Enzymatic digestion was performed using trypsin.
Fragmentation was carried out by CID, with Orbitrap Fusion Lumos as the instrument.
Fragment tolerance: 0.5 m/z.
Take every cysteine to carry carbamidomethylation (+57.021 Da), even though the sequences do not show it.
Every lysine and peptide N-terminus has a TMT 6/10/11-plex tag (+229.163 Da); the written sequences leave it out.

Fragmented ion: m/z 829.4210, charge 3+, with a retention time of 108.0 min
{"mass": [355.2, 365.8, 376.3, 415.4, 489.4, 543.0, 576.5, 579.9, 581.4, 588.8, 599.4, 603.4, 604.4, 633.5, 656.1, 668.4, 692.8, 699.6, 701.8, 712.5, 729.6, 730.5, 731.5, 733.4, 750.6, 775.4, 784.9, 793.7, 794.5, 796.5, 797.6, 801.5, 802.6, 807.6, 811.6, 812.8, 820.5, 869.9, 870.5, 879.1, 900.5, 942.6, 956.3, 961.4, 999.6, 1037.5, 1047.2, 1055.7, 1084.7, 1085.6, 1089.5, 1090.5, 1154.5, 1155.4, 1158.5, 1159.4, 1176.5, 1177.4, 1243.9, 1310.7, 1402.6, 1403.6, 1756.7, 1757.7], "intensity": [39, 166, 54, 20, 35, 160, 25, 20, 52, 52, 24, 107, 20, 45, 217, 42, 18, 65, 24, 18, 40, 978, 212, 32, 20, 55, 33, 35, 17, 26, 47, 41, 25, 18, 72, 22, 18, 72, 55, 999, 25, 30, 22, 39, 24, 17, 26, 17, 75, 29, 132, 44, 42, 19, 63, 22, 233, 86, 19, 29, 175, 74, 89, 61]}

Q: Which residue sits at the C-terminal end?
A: Lysine (K).

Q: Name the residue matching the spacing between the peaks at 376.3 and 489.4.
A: gap=113.1; residue=leucine or isoleucine (L/I); residue mass=113.1

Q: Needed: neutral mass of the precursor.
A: That works out to 2485.241 Da: (m/z − 1.00728) × 3.

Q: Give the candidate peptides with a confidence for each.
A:
1) DEEPTCQSPEPSAVPGSLK	very high

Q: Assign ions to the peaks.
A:
ion	m/z
y1	376.3
y2	489.4
y3	576.5
y4	633.5
y5	730.5
y5^2+	365.8
y7	900.5
y9	1084.7
y9^2+	543.0
y11	1310.7
y11^2+	656.1
y12^2+	699.6
y16^2+	942.6
b3	603.4
b5	801.5
b6	961.4
b7	1089.5
b8	1176.5
b10	1402.6
b10^2+	701.8
b11^2+	750.6
b14	1756.7
b14^2+	879.1
b17^2+	999.6
b8-18	1158.5
b12-18^2+	784.9
b14-18^2+	869.9
b3 M+1	604.4
y5 M+1	731.5
b5 M+1	802.6
y9 M+1	1085.6
b7 M+1	1090.5
b8 M+1	1177.4
b10 M+1	1403.6
b14 M+1	1757.7